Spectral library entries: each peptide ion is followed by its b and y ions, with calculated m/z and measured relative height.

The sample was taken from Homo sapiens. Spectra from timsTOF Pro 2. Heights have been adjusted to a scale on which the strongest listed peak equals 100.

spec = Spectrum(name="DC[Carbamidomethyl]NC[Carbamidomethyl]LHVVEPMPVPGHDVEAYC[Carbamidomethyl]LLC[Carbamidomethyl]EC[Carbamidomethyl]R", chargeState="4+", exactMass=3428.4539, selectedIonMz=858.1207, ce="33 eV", mass=np.array([335.150,425.699,450.179,464.192,499.713,550.138,564.234,612.760,622.765,624.223,678.281,737.307,776.341,800.281,850.391,853.378,862.863,899.350,939.900,989.434,998.418,1010.422,1037.961,1093.477,1127.461,1128.995,1152.007,1173.485,1210.527,1216.529,1290.542,1347.084]), ab=np.array([16,59,54,27,81,41,32,100,44,46,44,50,29,21,30,12,31,22,41,51,48,19,27,41,36,30,58,35,25,33,27,32]), ann=["y2","y6++","b7++","y3","b8++","b4","b9++","b10++","y9++","y4","b11++","y5","b13++","b6","y6","b15++","y13++","b7","y15++","y16++","b8","y7","y17++","b19++","b9","b20++","y19++","y8","b21++","y20++","b22++","b23++"])

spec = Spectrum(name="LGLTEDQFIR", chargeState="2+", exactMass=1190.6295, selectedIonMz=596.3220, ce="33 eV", mass=np.array([435.271,563.330,629.314,678.357,757.373,807.400,908.447,1021.531,1078.553]), ab=np.array([28,63,25,19,12,100,89,13,40]), ann=["y3","y4","b6","y5","b7","y6","y7","y8","y9"])

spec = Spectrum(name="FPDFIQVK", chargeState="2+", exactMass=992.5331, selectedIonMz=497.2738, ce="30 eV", mass=np.array([360.155,634.392,748.366,749.419,846.472]), ab=np.array([99,79,41,100,34]), ann=["b3","y5","b6","y6","y7"])

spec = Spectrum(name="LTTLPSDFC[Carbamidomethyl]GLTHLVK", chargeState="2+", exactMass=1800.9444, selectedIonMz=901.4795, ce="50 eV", mass=np.array([215.139,246.181,316.187,359.265,429.271,496.324,526.324,597.372,710.456,728.383,767.477,875.451,927.508,1074.576,1092.503,1189.603,1205.587,1276.635,1306.635,1373.688,1443.694,1486.772,1587.820]), ab=np.array([16,25,35,32,23,100,11,59,19,18,47,20,24,36,7,8,9,15,6,71,18,7,10]), ann=["b2","y2","b3","y3","b4","y4","b5","y5","y6","b7","y7","b8","y8","y9","b10","y10","b11","y11","b12","y12","b13","y13","y14"])